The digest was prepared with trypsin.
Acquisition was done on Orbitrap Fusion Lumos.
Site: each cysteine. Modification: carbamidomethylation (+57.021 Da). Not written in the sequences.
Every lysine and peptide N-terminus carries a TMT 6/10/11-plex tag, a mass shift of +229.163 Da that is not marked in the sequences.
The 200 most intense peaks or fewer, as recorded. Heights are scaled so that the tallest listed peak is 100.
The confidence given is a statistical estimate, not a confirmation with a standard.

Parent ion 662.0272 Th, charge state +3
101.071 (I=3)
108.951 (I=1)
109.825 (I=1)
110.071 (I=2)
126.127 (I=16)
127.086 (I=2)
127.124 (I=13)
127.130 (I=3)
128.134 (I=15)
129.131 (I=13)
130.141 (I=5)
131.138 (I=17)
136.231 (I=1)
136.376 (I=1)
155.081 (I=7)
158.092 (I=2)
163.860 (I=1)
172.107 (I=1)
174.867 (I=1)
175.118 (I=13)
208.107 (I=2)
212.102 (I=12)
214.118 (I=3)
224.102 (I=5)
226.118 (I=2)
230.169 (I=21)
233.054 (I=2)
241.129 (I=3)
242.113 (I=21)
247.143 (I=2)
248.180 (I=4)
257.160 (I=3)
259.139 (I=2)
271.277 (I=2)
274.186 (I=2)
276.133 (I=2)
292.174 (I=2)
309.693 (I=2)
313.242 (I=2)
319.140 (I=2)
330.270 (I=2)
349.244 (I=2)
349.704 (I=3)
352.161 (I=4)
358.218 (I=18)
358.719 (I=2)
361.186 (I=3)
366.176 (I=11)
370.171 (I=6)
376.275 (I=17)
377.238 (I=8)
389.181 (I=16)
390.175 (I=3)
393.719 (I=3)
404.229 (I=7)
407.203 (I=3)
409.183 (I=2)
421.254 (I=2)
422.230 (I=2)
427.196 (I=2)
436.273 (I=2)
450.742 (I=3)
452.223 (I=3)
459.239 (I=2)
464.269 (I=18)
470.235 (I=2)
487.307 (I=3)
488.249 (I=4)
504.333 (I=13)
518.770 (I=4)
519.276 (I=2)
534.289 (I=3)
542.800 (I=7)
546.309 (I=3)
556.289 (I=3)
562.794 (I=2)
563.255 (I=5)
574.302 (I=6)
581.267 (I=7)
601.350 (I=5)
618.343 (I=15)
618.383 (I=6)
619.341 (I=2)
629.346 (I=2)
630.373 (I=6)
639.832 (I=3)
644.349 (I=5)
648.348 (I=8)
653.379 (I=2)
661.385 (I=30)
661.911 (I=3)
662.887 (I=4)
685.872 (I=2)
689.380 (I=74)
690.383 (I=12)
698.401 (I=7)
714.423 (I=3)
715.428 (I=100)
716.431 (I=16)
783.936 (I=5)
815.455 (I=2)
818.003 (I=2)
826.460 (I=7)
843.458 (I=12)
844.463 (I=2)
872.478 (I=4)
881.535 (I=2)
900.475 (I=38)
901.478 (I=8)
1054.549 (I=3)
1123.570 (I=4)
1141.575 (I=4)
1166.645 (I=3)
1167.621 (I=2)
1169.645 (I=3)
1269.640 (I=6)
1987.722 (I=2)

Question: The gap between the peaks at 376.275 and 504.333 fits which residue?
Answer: That is a gap of 128.058, so it matches glutamine (Q) (residue mass 128.059).

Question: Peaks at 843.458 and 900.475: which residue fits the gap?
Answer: Spacing 57.017 -> glycine (G), residue mass 57.021.

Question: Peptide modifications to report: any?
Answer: No reportable modification.

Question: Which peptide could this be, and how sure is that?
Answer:
  FSPGAPGGPGSQPNQK (confidence 0.99)

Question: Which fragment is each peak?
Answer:
- 715.43: y4
- 689.38: b5
- 900.48: b8
- 661.39: a5
- 230.17: cleaved tag
- 242.11: int(SPG)
- 358.22: y4 2+
- 464.27: b2
- 131.14: tag reporter
- 376.28: y1
- 716.43: y4 M+1
- 126.13: tag reporter
- 618.34: b4
- 128.13: tag reporter
- 504.33: y2
- 129.13: tag reporter
- 127.12: tag reporter
- 690.38: b5 M+1
- 212.10: int(PN)
- 843.46: b7
- 366.18: int(PGGPG)
- 377.24: b1
- 901.48: b8 M+1
- 648.35: y11 2+
- 542.80: y8 2+
- 698.40: y4-NH3
- 581.27: int(PGSQPN)
- 155.08: int(PG)
- 826.46: y5-NH3
- 370.17: int(PGSQ)
- 1269.64: b12
- 130.14: tag reporter
- 224.10: int(SPG-H2O)
- 601.35: y3-NH3
- 1141.58: b11
- 1123.57: b11-H2O
- 872.48: a8
- 349.70: y4-NH3 2+
- 534.29: y8-NH3 2+
- 101.07: imm. Q
- 487.31: y2-NH3
- 1054.55: b10
- 639.83: y11-NH3 2+
- 127.13: tag reporter
- 226.12: int(QP)
- 619.34: b4 M+1
- 844.46: b7 M+1
- 436.27: a2
- 358.72: y4 2+ M+1
- 562.79: y9-NH3 2+
- 427.20: int(SQPN)
- 127.09: int(PG-CO)
- 815.46: a7
- 309.69: y3 2+
- 349.24: a1